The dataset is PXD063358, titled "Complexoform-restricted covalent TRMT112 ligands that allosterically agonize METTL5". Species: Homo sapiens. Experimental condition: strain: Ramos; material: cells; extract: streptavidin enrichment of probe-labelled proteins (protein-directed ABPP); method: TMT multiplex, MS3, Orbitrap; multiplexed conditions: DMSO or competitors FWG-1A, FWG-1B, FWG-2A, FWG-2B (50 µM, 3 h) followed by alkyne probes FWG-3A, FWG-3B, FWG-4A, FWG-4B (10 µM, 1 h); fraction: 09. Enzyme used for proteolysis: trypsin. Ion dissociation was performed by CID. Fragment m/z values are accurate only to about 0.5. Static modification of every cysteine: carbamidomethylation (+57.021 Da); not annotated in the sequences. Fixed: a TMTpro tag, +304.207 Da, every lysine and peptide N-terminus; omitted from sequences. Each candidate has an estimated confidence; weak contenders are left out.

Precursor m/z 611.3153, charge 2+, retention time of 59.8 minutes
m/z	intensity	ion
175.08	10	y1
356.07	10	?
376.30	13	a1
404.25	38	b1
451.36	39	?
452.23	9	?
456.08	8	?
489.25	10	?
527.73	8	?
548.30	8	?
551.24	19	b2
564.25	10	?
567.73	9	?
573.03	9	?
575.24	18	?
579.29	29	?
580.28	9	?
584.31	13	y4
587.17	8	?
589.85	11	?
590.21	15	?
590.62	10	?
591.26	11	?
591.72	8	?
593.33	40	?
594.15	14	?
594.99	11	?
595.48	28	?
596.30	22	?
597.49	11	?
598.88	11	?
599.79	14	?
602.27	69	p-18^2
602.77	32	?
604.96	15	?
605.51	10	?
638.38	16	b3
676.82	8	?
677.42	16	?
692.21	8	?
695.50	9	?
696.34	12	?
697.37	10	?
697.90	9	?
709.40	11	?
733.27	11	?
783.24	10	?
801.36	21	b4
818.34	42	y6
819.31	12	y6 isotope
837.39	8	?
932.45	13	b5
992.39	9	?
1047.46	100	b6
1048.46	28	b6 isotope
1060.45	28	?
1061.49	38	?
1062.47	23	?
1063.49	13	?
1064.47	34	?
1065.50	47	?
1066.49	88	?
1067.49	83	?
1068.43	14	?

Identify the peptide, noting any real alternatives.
{"VFSYMDR": "99%"}

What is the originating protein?
Antigen peptide transporter 2 (TAP2, Q03519), residues 443 to 449.